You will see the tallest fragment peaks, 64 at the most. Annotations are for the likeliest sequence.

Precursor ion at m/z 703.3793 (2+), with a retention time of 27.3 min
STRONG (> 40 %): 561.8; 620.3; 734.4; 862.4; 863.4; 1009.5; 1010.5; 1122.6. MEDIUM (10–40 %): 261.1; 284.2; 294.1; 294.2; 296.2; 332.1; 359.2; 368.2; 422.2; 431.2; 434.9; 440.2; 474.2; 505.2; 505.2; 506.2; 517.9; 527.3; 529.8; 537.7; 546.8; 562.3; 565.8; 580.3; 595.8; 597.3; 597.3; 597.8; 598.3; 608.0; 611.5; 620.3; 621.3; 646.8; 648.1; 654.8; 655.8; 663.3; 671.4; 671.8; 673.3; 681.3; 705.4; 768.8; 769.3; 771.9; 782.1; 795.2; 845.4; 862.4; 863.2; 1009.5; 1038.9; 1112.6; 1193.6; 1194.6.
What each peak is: 294.2 -> y2 +FK | 422.2 -> y3 +Q | 620.3 -> y5 +PT | 734.4 -> y6 +N | 862.4 -> y7 +Q | 1009.5 -> y8 +M(+15.99) | 1122.6 -> y9 +I | 561.8 -> y9 2+ | 1193.6 -> y10 +A | 597.3 -> y10 2+ | 646.8 -> y11 2+ +V | 284.2 -> b3 +LVA | 1112.6 -> b10 | 506.2 -> y4-NH3 | 845.4 -> y7-NH3 | 505.2 -> y4-H2O or y8 2+ | 1194.6 -> y10 iso1
ID: LVAIM(+15.99)QNPTQFK
Probability: 99%
Formula: C63H104N16O18S; Theoretical neutral mass: 1404.7435 Da; Precursor error: +0.4 ppm; Share of listed intensity explained: 39%; Backbone bonds with an ion: 9 of 11; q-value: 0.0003; Protein: 40S small subunit ribosomal protein uS13 (A0A7L5NT00); Order taken from the database: P8-T9, F11-K12

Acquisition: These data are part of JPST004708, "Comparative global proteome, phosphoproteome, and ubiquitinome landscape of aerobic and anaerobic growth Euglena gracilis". This sample is of Euglena gracilis origin. Sample conditions: strain: NIES-48; material: cells; treatment: anaerobic (sealed, dark, no shaking, 2 days); medium: nitrogen-free modified Cramer-Myers medium pH 3.5; extract: K-epsilon-GG ubiquitin remnant peptide enrichment; method: timsTOF HT, 60 min gradient, DDA. Proteins were proteolysed with trypsin. Fragment masses are of low resolution, good to about 0.5 m/z.